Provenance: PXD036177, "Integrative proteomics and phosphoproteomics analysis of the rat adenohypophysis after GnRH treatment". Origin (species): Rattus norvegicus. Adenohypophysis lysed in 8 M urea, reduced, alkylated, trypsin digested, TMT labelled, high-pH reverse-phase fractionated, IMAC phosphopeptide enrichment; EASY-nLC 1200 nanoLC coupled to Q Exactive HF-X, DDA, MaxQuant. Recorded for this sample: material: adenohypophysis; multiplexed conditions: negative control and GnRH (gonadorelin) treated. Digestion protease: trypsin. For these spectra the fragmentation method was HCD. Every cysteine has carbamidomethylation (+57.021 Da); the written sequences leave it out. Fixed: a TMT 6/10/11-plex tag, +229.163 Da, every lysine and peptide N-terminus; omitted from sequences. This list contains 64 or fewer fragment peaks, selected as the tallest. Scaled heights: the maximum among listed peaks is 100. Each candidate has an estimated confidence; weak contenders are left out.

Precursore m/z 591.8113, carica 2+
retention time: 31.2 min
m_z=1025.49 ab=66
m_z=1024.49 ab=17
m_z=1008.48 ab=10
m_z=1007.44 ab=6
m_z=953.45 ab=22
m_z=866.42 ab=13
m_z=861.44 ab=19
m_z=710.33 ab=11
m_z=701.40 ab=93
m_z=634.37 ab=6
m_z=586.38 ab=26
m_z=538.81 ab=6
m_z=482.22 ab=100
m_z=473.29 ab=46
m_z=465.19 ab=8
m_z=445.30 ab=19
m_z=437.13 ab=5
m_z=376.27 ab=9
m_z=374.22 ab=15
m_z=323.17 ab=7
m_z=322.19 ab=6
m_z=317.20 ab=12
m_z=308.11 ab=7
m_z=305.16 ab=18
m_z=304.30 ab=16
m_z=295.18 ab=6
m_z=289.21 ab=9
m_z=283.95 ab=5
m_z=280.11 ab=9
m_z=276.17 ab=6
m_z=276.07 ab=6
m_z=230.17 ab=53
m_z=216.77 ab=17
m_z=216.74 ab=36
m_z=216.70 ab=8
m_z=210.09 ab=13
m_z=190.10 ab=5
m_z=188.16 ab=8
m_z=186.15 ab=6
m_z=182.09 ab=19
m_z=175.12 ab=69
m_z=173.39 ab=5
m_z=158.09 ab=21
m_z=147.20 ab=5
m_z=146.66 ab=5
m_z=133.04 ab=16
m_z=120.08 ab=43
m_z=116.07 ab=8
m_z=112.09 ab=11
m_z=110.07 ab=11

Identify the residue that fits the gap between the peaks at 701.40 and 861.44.
That is a gap of 160.04, so it matches cysteine (C) with carbamidomethylation (residue mass 160.03).

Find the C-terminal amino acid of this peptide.
Arginine (R).

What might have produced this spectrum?
1. SGVIDCFR, probability 0.99

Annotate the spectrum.
112.09 is Imm-R-NH3, 120.08 is Imm-F, 133.04 is Imm-C(cam), 158.09 is y1-NH3, 175.12 is y1, 230.17 is cleaved tag, 276.07 is DC internal, 280.11 is CF-CO internal, 289.21 is a1, 305.16 is y2-NH3, 308.11 is CF internal, 317.20 is b1, 322.19 is y2, 374.22 is b2, 445.30 is a3, 465.19 is y3-NH3, 473.29 is b3, 482.22 is y3, 586.38 is b4, 701.40 is b5, 710.33 is y5, 861.44 is b6, 866.42 is y7

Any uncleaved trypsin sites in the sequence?
None present.

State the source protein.
Electrogenic aspartate/glutamate antiporter SLC25A12, mitochondrial (Slc25a12, F1LX07), residues 557 to 564.

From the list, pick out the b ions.
b1, b2, b3, b4, b5 and b6.